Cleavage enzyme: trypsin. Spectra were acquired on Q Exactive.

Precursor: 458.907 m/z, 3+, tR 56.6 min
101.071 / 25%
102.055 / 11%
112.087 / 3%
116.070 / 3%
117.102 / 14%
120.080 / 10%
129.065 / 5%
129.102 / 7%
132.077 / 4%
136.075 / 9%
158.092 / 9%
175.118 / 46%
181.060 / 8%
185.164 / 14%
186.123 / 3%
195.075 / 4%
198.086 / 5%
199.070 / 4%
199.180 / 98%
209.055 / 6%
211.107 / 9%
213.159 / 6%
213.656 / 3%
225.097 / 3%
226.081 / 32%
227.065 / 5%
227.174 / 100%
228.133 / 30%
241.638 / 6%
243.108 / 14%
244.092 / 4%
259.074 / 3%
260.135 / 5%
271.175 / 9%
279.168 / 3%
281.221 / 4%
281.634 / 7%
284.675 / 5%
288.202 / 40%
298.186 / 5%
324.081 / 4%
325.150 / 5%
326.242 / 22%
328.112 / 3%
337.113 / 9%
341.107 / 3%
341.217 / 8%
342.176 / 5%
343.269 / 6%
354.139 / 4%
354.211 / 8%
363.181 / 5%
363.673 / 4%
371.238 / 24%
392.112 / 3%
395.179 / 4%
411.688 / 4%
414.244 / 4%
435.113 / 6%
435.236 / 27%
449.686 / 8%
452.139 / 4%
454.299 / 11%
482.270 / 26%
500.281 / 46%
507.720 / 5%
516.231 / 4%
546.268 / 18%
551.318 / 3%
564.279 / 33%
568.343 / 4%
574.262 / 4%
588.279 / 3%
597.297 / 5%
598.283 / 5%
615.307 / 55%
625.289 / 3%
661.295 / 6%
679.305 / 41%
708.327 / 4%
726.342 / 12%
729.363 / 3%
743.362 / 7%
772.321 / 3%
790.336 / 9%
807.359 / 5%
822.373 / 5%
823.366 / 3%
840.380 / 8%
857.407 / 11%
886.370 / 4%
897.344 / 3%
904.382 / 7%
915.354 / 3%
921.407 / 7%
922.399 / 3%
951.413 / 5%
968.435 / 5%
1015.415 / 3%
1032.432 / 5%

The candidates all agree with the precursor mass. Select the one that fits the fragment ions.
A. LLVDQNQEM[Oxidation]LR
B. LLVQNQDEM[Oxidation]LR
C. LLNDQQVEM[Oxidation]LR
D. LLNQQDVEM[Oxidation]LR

B.

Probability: 99%
Fragment annotation:
- 175.118: y1
- 288.202: y2
- 435.236: y3
- 564.279: y4
- 679.305: y5
- 807.359: y6
- 921.407: y7
- 227.174: b2
- 326.242: b3
- 454.299: b4
- 568.343: b5
- 158.092: y1-NH3
- 271.175: y2-NH3
- 371.238: y3-CH4SO
- 500.281: y4-CH4SO
- 546.268: y4-H2O
- 615.307: y5-CH4SO
- 661.295: y5-H2O
- 743.362: y6-CH4SO
- 790.336: y6-NH3
- 395.179: y6-H2O++
- 857.407: y7-CH4SO
- 904.382: y7-NH3
- 1032.432: y8-NH3
- 516.231: y8-H2O++
- 551.318: b5-NH3
- 199.180: a2
- 185.164: int. LV-CO
- 213.159: int. LV
- 228.133: int. VQ
- 243.108: int. QN
- 244.092: int. QD
- 341.217: int. LVQ
- 342.176: int. VQN
- 392.112: int. DEM[Oxidation]
- 101.071: immonium Q
- 102.055: immonium E
- 112.087: immonium R-NH3